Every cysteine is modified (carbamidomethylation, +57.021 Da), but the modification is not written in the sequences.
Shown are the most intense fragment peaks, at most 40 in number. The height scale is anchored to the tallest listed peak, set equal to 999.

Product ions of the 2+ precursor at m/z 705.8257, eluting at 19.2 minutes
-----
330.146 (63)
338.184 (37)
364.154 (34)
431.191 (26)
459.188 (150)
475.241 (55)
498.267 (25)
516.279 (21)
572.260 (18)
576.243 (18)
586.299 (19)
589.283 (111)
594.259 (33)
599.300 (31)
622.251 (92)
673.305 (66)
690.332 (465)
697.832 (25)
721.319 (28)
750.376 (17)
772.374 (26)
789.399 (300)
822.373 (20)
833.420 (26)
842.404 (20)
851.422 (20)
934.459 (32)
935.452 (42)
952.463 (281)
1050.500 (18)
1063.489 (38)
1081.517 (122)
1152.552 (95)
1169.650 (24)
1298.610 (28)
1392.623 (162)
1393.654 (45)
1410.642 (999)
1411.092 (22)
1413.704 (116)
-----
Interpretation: (pyro)-EFAEYVTNHYR (medium)
Observed mass: 1409.637 Da
Ions assigned: [(330.15, "b3"), (338.18, "y2"), (431.19, "a4"), (459.19, "b4"), (475.24, "y3"), (572.26, "y4-NH3"), (589.28, "y4"), (594.26, "a5"), (622.25, "b5"), (673.31, "y5-NH3"), (690.33, "y5"), (721.32, "b6"), (772.37, "y6-NH3"), (789.40, "y6"), (822.37, "b7"), (934.46, "y7-H2O"), (952.46, "y7"), (1063.49, "y8-H2O"), (1081.52, "y8"), (1152.55, "y9"), (1410.64, "p")]

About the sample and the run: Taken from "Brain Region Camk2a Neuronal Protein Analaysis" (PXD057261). Organism of origin: Mus musculus. Sample details: extract: BONCAT-labelled protein enrichment (DBCO beads). Enzyme used for proteolysis: trypsin. Which instrument? timsTOF Pro.